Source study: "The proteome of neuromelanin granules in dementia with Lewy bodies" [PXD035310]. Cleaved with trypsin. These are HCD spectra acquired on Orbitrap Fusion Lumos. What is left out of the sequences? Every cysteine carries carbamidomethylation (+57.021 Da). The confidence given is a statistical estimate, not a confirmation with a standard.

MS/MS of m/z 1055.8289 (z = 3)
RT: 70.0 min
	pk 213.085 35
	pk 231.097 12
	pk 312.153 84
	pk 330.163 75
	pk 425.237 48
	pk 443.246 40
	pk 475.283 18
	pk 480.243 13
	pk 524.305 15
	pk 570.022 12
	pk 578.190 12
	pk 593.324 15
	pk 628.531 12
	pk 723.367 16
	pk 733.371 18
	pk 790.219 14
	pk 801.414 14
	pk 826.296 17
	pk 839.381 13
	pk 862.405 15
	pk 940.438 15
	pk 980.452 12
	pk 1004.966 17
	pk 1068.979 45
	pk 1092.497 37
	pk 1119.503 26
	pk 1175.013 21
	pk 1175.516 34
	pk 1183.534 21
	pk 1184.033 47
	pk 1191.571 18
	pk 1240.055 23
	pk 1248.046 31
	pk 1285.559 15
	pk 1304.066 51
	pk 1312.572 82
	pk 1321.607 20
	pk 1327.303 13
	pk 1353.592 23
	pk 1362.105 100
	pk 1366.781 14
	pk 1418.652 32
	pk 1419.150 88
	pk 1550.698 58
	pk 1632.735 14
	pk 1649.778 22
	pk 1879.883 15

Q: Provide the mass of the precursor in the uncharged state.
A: Neutral mass: 3164.465 Da; formula: (m/z − 1.00728) × 3.

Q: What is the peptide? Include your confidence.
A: ETVIVEEQTEETQVTEEVTEEEEKEAK - firm, 99%

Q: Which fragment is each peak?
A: 213.09 (b2-H2O), 231.10 (b2), 312.15 (b3-H2O), 330.16 (b3), 425.24 (b4-H2O), 443.25 (b4), 475.28 (y4), 524.31 (b5-H2O), 733.37 (y6), 862.41 (y7), 1068.98 (y18^2+), 1092.50 (y9), 1119.50 (y19^2+), 1175.01 (y20-NH3^2+), 1175.52 (y20-NH3^2+ 13C), 1183.53 (y20^2+), 1184.03 (y20^2+ 13C), 1191.57 (y10), 1248.05 (y21^2+), 1304.07 (y22-NH3^2+), 1312.57 (y22^2+), 1353.59 (y23-NH3^2+), 1362.11 (y23^2+), 1418.65 (y24^2+), 1419.15 (y24^2+ 13C), 1550.70 (y13), 1632.74 (y14-NH3), 1649.78 (y14)